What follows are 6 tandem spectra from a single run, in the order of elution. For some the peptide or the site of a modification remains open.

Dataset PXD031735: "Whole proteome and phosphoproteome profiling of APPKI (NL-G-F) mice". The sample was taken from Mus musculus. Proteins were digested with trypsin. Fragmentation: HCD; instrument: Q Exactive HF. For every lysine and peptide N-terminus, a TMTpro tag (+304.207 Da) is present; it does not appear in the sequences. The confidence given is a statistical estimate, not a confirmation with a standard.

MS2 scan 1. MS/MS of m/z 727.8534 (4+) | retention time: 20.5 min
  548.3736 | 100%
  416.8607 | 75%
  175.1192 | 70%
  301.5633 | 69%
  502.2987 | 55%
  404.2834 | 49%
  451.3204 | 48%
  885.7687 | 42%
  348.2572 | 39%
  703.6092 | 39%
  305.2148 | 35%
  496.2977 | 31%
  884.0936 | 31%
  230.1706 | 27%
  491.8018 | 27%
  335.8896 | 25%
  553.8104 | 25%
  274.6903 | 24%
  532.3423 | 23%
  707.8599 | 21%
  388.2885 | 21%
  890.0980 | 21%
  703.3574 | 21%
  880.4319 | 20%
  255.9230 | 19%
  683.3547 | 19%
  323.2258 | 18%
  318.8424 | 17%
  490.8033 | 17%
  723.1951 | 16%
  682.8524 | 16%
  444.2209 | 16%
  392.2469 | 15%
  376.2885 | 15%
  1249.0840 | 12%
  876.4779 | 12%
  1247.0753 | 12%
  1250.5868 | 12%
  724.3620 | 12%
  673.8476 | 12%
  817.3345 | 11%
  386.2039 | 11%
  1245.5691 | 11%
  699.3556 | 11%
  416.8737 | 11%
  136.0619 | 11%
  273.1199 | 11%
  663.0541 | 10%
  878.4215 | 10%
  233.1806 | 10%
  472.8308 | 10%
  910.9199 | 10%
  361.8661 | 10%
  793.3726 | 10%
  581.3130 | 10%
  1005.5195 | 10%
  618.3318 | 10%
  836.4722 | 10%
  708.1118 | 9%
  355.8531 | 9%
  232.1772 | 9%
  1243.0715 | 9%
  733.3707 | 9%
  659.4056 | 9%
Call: VQSQEETRS[+79.9663]DEEDRASEPK
P(correct): 60%
Runners-up: VQSQEET[+79.9663]RSDEEDRASEPK [35%]
Localization is not certain.
Species: Mus musculus; Observed mass: 2907.384 Da
Fragment ions (best match): y1 at 451.3204, y2 at 548.3736, y2^2 at 274.6903, y6^2 at 496.2977, y7^2 at 553.8104, y8^2 at 618.3318, y9^2 at 682.8524, b1 at 404.2834, b2 at 532.3423, b5 at 876.4779, b6 at 1005.5195, y3-H2O at 659.4056, y9-H2O^2 at 673.8476, a1 at 376.2885, precursor-H3PO4^4 at 703.3574, internal RASE at 444.2209, whole tag at 305.2148, y9^2+i at 683.3547, precursor-H3PO4^4+i at 703.6092

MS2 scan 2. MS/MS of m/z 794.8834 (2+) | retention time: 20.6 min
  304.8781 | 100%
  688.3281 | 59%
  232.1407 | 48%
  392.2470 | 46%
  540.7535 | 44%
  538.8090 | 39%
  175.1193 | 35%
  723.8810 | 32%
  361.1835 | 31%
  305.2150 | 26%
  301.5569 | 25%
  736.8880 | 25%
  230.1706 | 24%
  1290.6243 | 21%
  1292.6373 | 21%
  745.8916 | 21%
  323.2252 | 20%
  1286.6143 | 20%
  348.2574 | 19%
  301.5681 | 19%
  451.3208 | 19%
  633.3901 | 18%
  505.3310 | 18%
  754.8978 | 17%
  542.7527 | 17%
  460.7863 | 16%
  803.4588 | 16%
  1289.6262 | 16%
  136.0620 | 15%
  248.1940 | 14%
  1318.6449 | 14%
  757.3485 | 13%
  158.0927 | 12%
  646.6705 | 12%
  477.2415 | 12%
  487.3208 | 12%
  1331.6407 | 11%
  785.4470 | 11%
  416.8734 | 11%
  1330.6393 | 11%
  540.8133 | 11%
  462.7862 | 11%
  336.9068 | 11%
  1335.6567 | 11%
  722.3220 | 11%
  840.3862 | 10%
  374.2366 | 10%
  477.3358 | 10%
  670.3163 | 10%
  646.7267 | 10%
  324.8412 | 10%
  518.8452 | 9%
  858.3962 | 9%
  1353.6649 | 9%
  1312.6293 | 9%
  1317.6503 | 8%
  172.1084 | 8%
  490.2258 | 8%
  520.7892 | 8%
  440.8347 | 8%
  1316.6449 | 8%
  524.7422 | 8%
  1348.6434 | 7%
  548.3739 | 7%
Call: SIQTS[+79.9663]PTEEGR
P(correct): 98%
Mods: phosphorylation on S5; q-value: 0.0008; Species: Mus musculus; Observed mass: 1587.752 Da; Residues the ladder does not order: T4-S5, P6-T7
Fragment ions: y1 at 175.1193, y2 at 232.1407, y3 at 361.1835, y4 at 490.2258, y6 at 688.3281, b1 at 392.2470, b2 at 505.3310, b3 at 633.3901, y1-NH3 at 158.0927, y6-H2O at 670.3163, y7-H3PO4 at 757.3485, y8-H3PO4 at 858.3962, b2-H2O at 487.3208, b5-H3PO4 at 803.4588, a2 at 477.3358, precursor-H3PO4^2 at 745.8916, whole tag at 305.2150

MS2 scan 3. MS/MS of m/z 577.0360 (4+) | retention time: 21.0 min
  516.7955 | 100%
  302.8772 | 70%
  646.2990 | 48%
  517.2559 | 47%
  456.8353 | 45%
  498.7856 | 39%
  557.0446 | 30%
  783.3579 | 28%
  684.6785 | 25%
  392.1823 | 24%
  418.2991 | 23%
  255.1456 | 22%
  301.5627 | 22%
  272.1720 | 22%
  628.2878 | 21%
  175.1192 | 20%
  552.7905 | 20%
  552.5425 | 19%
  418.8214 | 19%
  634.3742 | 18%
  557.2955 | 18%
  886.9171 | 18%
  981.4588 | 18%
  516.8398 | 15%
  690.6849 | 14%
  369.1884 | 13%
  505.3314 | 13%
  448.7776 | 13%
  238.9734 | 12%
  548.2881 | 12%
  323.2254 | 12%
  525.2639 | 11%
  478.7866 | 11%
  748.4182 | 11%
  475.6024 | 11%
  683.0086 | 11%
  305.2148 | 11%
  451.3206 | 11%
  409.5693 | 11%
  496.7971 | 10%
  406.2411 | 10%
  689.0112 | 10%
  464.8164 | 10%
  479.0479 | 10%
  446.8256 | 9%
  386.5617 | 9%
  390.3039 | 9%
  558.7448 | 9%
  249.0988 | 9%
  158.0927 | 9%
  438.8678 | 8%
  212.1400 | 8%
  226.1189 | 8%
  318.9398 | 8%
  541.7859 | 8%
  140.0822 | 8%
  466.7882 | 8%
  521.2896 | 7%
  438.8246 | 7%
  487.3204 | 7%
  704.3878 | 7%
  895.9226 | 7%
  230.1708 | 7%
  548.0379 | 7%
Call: ISENPRRS[+79.9663]PTHEMNPR
P(correct): 98%
Mods: phosphorylation on S8; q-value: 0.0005; Species: Mus musculus; Observed mass: 2304.115 Da; Residues the ladder does not order: P5-R7, P9-T10, M13-N14
Fragment ions: y1 at 175.1192, y2 at 272.1720, y4 at 517.2559, y5 at 646.2990, y6 at 783.3579, y6^2 at 392.1823, y8 at 981.4588, b1 at 418.2991, b2 at 505.3314, b3 at 634.3742, b4 at 748.4182, b7^3 at 386.5617, y1-NH3 at 158.0927, y2-NH3 at 255.1456, y3-NH3 at 369.1884, y5-H2O at 628.2878, b2-H2O at 487.3204, a1 at 390.3039, precursor-H3PO4^4 at 552.5425, whole tag at 305.2148, precursor-H3PO4^4+i at 552.7905

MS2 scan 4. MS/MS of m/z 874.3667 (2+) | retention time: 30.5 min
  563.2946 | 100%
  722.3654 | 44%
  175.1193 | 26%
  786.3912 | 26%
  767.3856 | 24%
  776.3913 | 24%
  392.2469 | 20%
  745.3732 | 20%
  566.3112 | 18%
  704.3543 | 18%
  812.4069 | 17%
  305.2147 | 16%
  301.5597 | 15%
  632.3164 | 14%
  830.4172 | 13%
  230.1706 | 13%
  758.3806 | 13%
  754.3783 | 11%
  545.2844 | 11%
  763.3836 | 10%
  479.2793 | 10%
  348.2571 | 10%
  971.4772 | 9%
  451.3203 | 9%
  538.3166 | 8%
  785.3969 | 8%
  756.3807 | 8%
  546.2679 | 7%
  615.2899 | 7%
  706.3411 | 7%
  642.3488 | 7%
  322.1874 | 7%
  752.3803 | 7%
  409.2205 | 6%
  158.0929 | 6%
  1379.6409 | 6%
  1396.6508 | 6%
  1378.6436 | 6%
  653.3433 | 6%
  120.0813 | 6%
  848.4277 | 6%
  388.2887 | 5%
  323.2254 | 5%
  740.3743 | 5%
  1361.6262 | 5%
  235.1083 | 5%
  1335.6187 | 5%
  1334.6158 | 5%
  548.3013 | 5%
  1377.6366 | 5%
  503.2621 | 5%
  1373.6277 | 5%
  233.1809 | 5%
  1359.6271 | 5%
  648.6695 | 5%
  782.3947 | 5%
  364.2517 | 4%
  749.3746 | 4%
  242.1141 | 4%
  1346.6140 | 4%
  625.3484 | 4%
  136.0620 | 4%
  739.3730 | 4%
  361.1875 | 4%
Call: SSSSS[+79.9663]PTS[+79.9663]PGSFR
P(correct): 95%
Mods: phosphorylation on S5 and phosphorylation on S8; Species: Mus musculus; Observed mass: 1746.719 Da; Residues the ladder does not order: S5-S8, P9-G10
Fragment ions: y1 at 175.1193, y2 at 322.1874, y3 at 409.2205, y5 at 563.2946, b1 at 392.2469, b2 at 479.2793, b3 at 566.3112, b4 at 653.3433, y1-NH3 at 158.0929, y5-H2O at 545.2844, y5-NH3 at 546.2679, y6-H3PO4 at 632.3164, y8-H3PO4 at 830.4172, b3-H2O at 548.3013, b5-H3PO4 at 722.3654, a1 at 364.2517, a3 at 538.3166, a4 at 625.3484, internal SF at 235.1083, internal PGS at 242.1141, imm(F) at 120.0813, whole tag at 305.2147

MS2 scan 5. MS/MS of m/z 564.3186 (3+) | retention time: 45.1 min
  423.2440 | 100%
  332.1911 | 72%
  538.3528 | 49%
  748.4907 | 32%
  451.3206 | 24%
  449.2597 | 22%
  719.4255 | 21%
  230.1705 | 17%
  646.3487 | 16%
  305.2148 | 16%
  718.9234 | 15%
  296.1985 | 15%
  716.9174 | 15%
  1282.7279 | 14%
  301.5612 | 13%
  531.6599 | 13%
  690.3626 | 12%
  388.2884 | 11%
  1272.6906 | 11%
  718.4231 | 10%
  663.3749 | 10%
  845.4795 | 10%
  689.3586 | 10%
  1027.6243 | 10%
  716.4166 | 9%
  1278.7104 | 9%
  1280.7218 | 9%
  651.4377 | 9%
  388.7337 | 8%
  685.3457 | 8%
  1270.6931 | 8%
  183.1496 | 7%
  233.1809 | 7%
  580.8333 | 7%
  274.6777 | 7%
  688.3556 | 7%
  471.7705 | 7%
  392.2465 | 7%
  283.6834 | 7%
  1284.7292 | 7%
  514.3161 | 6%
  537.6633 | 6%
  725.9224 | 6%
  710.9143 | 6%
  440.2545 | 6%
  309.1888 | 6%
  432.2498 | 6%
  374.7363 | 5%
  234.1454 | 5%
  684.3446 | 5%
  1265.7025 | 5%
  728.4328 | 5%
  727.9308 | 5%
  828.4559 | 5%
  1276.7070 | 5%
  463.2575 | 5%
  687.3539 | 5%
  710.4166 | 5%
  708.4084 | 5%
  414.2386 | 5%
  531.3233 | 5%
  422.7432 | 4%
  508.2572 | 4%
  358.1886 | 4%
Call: SRDLS[+79.9663]PISK
P(correct): 99%
Mods: phosphorylation on S5; Species: Mus musculus; Observed mass: 1689.934 Da; Residues the ladder does not order: none
Fragment ions: y1 at 451.3206, y2 at 538.3528, y3 at 651.4377, y4 at 748.4907, b1 at 392.2465, b2^2 at 274.6777, b3 at 663.3749, b3^2 at 332.1911, b4^2 at 388.7337, b2-NH3 at 531.3233, b3-NH3 at 646.3487, b5-H3PO4 at 845.4795, b5-H3PO4^2 at 423.2440, b6-H3PO4^2 at 471.7705, precursor-H3PO4^3 at 531.6599, whole tag at 305.2148

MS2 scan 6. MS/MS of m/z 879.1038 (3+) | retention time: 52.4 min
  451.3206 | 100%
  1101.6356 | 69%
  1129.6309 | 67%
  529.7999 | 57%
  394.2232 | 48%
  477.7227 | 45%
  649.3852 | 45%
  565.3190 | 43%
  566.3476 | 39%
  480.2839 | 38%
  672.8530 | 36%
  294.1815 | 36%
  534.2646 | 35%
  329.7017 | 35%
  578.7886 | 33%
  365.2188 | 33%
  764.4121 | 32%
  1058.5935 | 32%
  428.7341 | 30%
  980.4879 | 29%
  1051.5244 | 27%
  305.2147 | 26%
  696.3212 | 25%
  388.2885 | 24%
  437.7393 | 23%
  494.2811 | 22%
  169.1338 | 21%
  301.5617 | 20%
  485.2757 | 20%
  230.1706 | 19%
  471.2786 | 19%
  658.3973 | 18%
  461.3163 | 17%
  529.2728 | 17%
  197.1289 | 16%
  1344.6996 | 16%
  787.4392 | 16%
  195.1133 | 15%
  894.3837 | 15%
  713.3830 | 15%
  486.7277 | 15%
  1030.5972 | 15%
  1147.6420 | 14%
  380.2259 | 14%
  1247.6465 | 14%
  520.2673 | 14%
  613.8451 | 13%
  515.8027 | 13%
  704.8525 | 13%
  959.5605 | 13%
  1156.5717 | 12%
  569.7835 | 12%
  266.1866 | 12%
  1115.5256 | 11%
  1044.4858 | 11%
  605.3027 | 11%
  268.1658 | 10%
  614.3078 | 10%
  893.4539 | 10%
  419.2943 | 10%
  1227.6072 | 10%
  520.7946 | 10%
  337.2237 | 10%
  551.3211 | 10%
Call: RQS[+79.9663]ESIAAPPVASEDM[+15.9949]DK
P(correct): 99%
Mods: phosphorylation on S3 and oxidation on M16; Species: Mus musculus; Observed mass: 2634.290 Da; Residues the ladder does not order: Q2-S5, I6-A7, P9-V11, S13-D15
Fragment ions: y1 at 451.3206, y2 at 566.3476, y3 at 713.3830, y6 at 1044.4858, y7 at 1115.5256, y10^2 at 704.8525, b1 at 461.3163, b5^2 at 486.7277, b7 at 1156.5717, b7^2 at 578.7886, b8 at 1227.6072, b8^2 at 614.3078, y3-CH4SO at 649.3852, y4-CH4SO at 764.4121, y5-CH4SO at 893.4539, y6-CH4SO at 980.4879, y7-CH4SO at 1051.5244, y9-CH4SO at 1247.6465, y10-CH4SO at 1344.6996, y10-CH4SO^2 at 672.8530, b3-H3PO4 at 658.3973, b3-H3PO4^2 at 329.7017, b4-H3PO4 at 787.4392, b4-H3PO4^2 at 394.2232, b5-H3PO4^2 at 437.7393, b5-H2O^2 at 477.7227, b6-H3PO4^2 at 494.2811, b6-H2O^2 at 534.2646, b7-H3PO4 at 1058.5935, b7-H3PO4^2 at 529.7999, b7-H2O^2 at 569.7835, b8-H3PO4 at 1129.6309, b8-H3PO4^2 at 565.3190, b8-H2O^2 at 605.3027, b9-H3PO4^2 at 613.8451, internal PV-CO at 169.1338, internal PP at 195.1133, internal PV at 197.1289, internal PVA at 268.1658, internal PPV at 294.1815, internal APPV at 365.2188, whole tag at 305.2147